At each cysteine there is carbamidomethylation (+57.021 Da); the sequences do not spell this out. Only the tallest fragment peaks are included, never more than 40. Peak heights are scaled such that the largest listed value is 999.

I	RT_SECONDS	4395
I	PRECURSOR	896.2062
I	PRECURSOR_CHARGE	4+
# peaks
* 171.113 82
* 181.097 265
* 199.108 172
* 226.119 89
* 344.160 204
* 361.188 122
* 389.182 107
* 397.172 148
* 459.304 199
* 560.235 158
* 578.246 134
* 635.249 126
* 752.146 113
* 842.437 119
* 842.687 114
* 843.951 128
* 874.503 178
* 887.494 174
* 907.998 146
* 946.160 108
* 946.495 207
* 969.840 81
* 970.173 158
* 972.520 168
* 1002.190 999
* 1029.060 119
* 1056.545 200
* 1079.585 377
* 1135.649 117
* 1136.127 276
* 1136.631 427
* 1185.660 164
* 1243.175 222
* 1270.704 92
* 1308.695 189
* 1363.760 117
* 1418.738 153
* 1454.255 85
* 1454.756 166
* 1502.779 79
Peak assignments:
ion	m/z
int PT-CO	171.113
int PT-H2O	181.097
int PT	199.108
int PAG	226.119
int YPAG	389.182
b4-H2O	397.172
y4	459.304
b5-H2O	560.235
b5	578.246
int PAGYMD	635.249
y14++	843.951
y15++	907.998
y24+++	946.160
y24+++ 13C	946.495
y25+++	969.840
y25+++ 13C	970.173
y16++	972.520
y26+++	1002.190
y17++	1029.060
y27+++	1056.545
y18++	1079.585
y19++	1136.127
y19++ 13C	1136.631
y20++	1185.660
y21++	1243.175
y22++	1308.695
y24++	1418.738
y25++	1454.255
y25++ 13C	1454.756
y26++	1502.779
Peptide call: TDPTYPAGYMDVITLEKTGEFFRLVYDVKGR [high]
PTMs: none | Formula: C164H249N39O49S | Calculated monoisotopic mass: 3580.7912 Da | Error: +1.3 ppm | Explained intensity: 81% | Cleavages seen: 14 of 30 | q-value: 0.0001 | From protein: Small ribosomal subunit protein eS4 (RpS4, P41042) | Neutral mass: 3580.796 Da | Residues the ladder does not order: T1-T4, G8-Y9, T18-D27, V28-R31

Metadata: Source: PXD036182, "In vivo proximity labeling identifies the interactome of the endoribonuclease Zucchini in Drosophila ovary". Sampled organism(s): Drosophila melanogaster. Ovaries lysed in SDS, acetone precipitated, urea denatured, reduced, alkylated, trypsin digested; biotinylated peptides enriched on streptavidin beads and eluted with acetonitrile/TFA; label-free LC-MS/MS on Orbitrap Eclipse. Conditions of this sample: material: ovary; genotype: transgenic Zucchini-TurboID; treatment: bait: Zucchini-TurboID; extract: streptavidin-enriched biotinylated peptides. Digestion of the proteins employed trypsin. MS/MS on Orbitrap Eclipse, fragmentation by HCD.